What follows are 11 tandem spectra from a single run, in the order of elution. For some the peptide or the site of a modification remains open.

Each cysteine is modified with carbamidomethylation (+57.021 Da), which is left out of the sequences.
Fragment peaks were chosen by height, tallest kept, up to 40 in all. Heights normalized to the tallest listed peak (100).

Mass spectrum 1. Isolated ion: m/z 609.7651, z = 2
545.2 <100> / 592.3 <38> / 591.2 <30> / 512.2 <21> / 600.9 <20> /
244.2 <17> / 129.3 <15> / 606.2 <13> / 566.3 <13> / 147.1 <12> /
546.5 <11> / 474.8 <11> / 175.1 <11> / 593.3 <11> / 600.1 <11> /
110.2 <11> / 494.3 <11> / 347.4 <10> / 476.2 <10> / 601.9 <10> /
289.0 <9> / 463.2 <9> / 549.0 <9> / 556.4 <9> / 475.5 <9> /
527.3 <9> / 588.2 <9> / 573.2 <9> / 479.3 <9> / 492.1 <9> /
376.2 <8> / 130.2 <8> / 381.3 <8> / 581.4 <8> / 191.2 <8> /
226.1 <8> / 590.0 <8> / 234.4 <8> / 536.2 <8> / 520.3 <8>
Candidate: SMQEHTTDNR (70%)
Peaks accounted for: 175.1 y1, 289.0 y2, 606.2 y5, 566.3 y9++, 476.2 b4, 588.2 y5-H2O, 191.2 a2, 600.9 parent-H2O++, 110.2 imm H

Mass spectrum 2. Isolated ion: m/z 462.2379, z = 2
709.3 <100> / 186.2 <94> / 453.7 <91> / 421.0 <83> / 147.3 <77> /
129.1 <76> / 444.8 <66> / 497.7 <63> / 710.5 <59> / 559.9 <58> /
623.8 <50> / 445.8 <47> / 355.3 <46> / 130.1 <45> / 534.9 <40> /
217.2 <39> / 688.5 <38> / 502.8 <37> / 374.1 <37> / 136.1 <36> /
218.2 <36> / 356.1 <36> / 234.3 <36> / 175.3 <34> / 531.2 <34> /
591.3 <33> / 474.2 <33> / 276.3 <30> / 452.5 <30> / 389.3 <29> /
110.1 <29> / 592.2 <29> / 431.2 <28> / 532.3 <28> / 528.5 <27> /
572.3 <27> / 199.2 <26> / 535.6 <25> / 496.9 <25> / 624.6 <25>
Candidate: no reliable match

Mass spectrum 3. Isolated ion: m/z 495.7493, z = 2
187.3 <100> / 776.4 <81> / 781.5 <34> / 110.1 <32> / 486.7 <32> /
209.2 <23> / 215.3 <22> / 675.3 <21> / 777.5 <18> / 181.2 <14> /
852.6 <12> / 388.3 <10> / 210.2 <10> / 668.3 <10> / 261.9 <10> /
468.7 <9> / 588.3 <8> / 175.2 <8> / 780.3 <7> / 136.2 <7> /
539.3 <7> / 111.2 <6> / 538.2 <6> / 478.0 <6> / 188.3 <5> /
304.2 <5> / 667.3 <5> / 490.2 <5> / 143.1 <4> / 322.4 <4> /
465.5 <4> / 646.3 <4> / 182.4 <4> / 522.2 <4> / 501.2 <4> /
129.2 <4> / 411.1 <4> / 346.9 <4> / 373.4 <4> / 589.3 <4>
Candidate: TITSSYYR (80%)
Peaks accounted for: 175.2 y1, 501.2 y3, 588.3 y4, 675.3 y5, 776.4 y6, 215.3 b2, 490.2 b5, 187.3 a2, 486.7 parent-H2O++, 136.2 imm Y, 589.3 y4 M+1, 777.5 y6 M+1

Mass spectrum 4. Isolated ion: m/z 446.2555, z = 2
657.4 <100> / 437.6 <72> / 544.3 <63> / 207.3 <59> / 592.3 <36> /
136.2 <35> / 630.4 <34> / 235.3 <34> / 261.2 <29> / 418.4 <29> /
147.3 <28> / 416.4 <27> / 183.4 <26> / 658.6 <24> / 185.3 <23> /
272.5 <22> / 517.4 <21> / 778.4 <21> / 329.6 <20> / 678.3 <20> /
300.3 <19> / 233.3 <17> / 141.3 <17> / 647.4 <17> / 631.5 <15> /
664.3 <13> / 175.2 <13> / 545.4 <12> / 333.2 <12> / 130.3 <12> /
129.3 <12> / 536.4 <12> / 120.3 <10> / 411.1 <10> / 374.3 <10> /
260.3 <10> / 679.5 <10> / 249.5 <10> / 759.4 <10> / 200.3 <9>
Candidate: unidentified

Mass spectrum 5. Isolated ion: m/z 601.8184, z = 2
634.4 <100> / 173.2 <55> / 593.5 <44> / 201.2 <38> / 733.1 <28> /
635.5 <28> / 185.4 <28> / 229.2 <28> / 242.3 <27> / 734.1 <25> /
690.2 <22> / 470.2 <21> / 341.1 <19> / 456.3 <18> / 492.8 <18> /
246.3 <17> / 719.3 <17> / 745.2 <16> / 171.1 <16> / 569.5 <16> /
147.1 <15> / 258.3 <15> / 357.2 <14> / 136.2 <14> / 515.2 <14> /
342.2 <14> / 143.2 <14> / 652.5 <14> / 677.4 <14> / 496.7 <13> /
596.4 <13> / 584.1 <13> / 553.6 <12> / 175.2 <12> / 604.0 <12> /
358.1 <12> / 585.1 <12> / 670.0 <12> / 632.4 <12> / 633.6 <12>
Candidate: IDLQVPSSESK (60%)
Peaks accounted for: 147.1 y1, 634.4 y6, 229.2 b2, 470.2 b4, 569.5 b5, 201.2 a2, 635.5 y6 M+1

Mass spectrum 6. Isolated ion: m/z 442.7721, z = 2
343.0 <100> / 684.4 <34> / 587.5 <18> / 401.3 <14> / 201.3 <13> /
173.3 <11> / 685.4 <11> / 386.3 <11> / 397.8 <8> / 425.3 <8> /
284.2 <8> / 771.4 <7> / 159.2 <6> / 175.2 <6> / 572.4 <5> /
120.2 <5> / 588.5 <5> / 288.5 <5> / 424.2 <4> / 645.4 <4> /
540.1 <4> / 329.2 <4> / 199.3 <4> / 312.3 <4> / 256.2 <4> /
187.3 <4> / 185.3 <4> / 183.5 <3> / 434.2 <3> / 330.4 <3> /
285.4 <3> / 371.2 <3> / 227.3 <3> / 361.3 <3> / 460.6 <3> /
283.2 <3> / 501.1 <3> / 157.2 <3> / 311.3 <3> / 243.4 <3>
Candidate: ISPWLLR (95%)
Mass error: +1.9 ppm
Organism: Mus musculus
Peaks accounted for: 175.2 y1, 401.3 y3, 587.5 y4, 684.4 y5, 343.0 y5++, 386.3 y6++, 201.3 b2, 157.2 y1-H2O, 173.3 a2, 159.2 imm W, 588.5 y4 M+1, 685.4 y5 M+1

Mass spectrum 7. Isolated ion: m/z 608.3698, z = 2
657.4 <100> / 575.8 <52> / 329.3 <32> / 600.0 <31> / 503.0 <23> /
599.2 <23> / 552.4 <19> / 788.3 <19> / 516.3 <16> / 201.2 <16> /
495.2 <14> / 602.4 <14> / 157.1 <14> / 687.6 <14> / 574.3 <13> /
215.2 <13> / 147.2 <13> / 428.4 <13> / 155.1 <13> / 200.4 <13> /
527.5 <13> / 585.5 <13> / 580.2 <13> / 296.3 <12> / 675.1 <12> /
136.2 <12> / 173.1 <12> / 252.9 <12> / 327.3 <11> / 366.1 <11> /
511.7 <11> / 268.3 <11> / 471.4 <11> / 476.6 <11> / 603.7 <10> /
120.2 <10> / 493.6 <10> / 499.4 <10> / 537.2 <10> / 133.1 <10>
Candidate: ISLNTLTLNVK (75%)
Peaks accounted for: 147.2 y1, 574.3 y5, 687.6 y6, 201.2 b2, 428.4 b4, 296.3 b3-H2O, 173.1 a2

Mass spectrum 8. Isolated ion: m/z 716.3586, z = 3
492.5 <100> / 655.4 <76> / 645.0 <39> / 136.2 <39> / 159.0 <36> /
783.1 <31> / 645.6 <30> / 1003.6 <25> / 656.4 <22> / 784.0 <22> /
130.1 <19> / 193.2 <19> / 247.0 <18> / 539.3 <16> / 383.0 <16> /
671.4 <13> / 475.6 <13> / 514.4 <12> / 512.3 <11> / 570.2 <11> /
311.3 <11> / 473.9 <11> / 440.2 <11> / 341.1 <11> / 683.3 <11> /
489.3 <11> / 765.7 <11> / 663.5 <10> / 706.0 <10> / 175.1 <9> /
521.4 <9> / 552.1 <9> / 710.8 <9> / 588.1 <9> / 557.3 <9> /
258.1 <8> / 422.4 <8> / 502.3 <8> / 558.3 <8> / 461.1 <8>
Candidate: VGSITVSGGTWVGYQYPGYR (90%)
Mass error: +2.6 ppm
Organism: Mus musculus
Peaks accounted for: 175.1 y1, 492.5 y4, 247.0 y4++, 655.4 y5, 473.9 y7++, 1003.6 y8, 502.3 y8++, 552.1 y9++, 645.0 y10++, 557.3 b6, 440.2 b5-H2O, 539.3 b6-H2O, 514.4 b11-H2O++, 683.3 b14++ or b8-H2O, 710.8 parent-H2O+++, 136.2 imm Y, 159.0 imm W, 656.4 y5 M+1

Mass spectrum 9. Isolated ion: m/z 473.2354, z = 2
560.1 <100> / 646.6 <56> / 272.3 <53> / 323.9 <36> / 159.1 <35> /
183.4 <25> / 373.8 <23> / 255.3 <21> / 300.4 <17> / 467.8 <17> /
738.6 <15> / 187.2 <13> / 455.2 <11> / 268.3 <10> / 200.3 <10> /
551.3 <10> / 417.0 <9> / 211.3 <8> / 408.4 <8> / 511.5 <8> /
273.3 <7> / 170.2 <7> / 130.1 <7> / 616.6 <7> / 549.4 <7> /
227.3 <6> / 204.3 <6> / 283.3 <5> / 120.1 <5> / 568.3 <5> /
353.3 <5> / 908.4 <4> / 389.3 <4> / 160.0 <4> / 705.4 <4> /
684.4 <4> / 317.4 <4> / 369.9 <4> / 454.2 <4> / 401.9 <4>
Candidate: none found

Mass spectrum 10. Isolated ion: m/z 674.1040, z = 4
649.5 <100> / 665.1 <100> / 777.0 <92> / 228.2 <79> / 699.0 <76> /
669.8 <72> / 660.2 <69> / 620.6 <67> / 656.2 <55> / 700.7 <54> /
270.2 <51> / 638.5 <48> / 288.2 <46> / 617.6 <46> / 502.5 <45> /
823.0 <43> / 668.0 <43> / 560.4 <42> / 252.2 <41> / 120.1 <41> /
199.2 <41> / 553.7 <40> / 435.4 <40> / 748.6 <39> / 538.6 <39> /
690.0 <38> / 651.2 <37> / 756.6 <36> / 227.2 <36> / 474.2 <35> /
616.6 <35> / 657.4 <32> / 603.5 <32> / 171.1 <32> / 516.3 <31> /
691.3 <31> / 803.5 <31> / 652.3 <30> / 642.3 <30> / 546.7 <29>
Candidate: VQAERPDTMLGVVCGALHVADVSLR (85%)
Mass error: +3.0 ppm
Organism: Mus musculus
Peaks accounted for: 288.2 y2, 474.2 y4, 660.2 y6, 748.6 y14++, 777.0 y15++, 823.0 y23+++, 228.2 b2, 270.2 y2-H2O, 649.5 y12++ or b12++, 699.0 y13++ or b13++, 669.8 parent-H2O++++

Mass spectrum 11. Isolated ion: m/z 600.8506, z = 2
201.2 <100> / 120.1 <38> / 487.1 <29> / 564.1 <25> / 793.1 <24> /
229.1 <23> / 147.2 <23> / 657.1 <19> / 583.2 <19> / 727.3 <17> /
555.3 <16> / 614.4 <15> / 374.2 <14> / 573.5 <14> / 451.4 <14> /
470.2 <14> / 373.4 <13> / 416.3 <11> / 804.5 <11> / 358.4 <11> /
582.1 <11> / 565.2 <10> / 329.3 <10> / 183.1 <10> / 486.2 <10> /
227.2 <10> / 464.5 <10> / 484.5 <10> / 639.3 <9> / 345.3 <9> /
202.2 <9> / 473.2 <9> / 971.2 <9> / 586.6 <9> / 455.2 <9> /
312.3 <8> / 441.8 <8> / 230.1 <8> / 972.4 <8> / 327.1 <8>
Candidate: no peptide assigned

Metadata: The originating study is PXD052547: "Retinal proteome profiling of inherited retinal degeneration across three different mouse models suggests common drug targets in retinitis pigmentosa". Species of origin: Mus musculus. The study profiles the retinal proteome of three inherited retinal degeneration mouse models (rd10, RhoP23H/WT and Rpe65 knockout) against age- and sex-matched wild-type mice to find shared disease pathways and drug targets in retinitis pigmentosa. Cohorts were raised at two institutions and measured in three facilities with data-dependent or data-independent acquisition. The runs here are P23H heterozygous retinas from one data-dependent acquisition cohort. Retinas lysed in 8 M urea buffer with sonication, FASP digestion (DTT/iodoacetamide, trypsin), C18 desalting; label-free LC-MS/MS on Orbitrap Fusion Lumos in data-dependent acquisition mode, MaxQuant/MaxLFQ quantification. Recorded for this sample: material: retina; genotype: RhoP23H/WT heterozygous; health: retinitis pigmentosa model (autosomal dominant). The protease here was trypsin. Tandem mass spectra were obtained on Orbitrap Fusion Lumos by means of HCD fragmentation. Fragment masses are of low resolution, good to about 0.5 m/z.